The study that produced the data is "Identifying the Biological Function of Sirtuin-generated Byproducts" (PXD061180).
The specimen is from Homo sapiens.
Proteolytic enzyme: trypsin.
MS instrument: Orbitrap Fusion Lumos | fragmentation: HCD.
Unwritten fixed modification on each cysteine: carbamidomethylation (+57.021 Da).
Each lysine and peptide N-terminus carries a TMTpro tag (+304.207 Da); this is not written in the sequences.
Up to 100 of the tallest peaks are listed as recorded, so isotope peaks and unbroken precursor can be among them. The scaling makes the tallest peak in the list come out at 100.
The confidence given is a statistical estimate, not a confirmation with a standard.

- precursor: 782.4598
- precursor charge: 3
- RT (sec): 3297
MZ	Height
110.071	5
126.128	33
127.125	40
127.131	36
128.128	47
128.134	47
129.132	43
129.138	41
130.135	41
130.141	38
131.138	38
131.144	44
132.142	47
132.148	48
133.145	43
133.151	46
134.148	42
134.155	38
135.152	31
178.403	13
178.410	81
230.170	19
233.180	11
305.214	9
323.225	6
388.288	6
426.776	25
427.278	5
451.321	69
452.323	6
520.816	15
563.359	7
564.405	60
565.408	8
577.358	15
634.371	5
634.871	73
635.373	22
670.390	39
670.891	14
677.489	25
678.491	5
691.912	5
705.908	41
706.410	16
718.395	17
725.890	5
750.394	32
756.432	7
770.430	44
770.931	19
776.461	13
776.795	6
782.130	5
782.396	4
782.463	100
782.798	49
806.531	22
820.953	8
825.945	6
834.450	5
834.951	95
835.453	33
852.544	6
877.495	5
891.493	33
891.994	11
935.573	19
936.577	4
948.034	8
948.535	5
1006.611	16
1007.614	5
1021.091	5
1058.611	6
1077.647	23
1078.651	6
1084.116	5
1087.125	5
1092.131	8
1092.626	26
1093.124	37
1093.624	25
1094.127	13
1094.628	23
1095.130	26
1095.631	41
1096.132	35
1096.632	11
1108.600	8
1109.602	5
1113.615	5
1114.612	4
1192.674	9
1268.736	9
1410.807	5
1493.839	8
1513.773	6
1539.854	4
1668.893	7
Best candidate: KDSTLDAAEEIIK
Confidence in the match: 99%
PTMs: only the fixed ones
Calculated mass: 2344.3671 Da
Error: -4.1 ppm
Share of listed intensity explained: 77%
Bond coverage: 10 of 12
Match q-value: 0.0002
Species: Homo sapiens
Order not shown by the fragments: K1-D2, S3-T4
Fragment matches:
451.321 y1 +K
564.405 y2 +I
677.489 y3 +I
806.531 y4 +E
935.573 y5 +E
1006.611 y6 +A
1077.647 y7 +A
1192.674 y8 +D
1493.839 y11 +STL
852.544 b2 +KD
426.776 b2^2
520.816 b4^2 +ST
577.358 b5^2 +L
1268.736 b6 +D
634.871 b6^2
670.390 b7^2 +A
1410.807 b8 +A
705.908 b8^2
1539.854 b9 +E
770.430 b9^2
1668.893 b10 +E
834.951 b10^2
891.493 b11^2 +I
948.034 b12^2 +I
825.945 b10-H2O^2
776.461 p-H2O^3
782.463 p^3
305.214 cleaved tag
126.128 reporter
127.125 reporter
127.131 reporter
128.128 reporter
128.134 reporter
129.132 reporter
129.138 reporter
130.135 reporter
130.141 reporter
131.138 reporter
131.144 reporter
132.142 reporter
132.148 reporter
133.145 reporter
133.151 reporter
134.148 reporter
134.155 reporter
135.152 reporter
427.278 b2^2 isotope
452.323 y1 isotope
565.408 y2 isotope
635.373 b6^2 isotope
670.891 b7^2 isotope
678.491 y3 isotope
706.410 b8^2 isotope
770.931 b9^2 isotope
776.795 p-H2O^3 isotope
782.798 p^3 isotope
835.453 b10^2 isotope
891.994 b11^2 isotope
936.577 y5 isotope
948.535 b12^2 isotope
1007.614 y6 isotope
1078.651 y7 isotope